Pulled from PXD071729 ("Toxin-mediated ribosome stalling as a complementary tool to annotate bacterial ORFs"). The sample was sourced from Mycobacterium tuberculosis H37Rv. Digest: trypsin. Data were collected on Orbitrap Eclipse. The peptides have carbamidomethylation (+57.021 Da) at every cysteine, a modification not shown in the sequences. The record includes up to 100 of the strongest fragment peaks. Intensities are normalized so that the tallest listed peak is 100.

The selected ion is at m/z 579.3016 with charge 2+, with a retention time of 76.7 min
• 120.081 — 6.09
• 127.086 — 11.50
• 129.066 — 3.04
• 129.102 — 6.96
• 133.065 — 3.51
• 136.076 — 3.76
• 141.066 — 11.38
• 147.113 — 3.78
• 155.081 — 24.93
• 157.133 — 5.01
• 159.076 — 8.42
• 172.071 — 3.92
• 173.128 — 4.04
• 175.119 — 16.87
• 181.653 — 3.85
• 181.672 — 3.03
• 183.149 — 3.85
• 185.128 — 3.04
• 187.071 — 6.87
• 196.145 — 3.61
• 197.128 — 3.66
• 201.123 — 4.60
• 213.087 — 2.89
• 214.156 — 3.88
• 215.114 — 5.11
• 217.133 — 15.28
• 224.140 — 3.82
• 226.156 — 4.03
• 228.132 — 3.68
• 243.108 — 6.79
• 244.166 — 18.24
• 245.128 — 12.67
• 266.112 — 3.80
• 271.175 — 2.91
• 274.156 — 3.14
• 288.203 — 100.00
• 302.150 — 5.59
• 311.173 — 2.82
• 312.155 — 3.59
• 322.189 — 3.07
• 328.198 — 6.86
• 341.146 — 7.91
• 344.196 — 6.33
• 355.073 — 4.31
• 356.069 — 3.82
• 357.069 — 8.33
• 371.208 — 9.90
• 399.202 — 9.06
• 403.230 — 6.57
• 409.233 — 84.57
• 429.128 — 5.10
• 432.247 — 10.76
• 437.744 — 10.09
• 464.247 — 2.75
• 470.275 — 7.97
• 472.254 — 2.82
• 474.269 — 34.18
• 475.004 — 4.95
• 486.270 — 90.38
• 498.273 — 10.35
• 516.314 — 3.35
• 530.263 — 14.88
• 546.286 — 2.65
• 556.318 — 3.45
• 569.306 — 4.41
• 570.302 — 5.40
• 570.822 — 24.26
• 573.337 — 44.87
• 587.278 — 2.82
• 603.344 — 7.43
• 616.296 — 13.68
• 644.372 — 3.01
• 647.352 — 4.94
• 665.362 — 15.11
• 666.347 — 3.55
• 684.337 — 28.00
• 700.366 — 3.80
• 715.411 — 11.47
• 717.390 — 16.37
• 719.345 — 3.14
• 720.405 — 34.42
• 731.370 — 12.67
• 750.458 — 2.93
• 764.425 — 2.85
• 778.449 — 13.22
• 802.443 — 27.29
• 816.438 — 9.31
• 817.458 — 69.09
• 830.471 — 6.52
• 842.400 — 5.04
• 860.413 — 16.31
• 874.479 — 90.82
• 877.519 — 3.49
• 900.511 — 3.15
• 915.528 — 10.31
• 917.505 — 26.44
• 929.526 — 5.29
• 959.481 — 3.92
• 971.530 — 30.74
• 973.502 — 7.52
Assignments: {"imm(F)": 120.081, "int PG-CO": 127.086, "int PG": 155.081, "a2": 159.076, "y1": 175.119, "b2": 187.071, "int DP": 213.087, "int PF-CO": 217.133, "int PF": 245.128, "b3-H2O": 266.112, "y2-NH3": 271.175, "y2": 288.203, "int GPF": 302.150, "b4": 341.146, "int PFV": 344.196, "int PGPF": 399.202, "y3": 403.230, "y7²⁺": 409.233, "y8²⁺": 437.744, "y4": 474.269, "y9²⁺": 486.270, "int PGPFV": 498.273, "int PFVAD": 530.263, "int PGPFVA": 569.306, "p-H2O²⁺": 570.302, "y5": 573.337, "b7": 684.337, "y6": 720.405, "y7": 817.458, "y8": 874.479, "y9": 971.530}
Best candidate: ADPGPFVADLR [99%]
Mods: none
Mass error: +0.8 ppm
Explained intensity: 63%
Backbone bonds with an ion: 9 of 10
Taxon: Mycobacterium tuberculosis
Order taken from the database: A1-D2
Looks chimeric with: QLSLNESVLR/2 at m/z 579.83, with y5 603.344, y6 717.390, y7 830.471, y8 917.505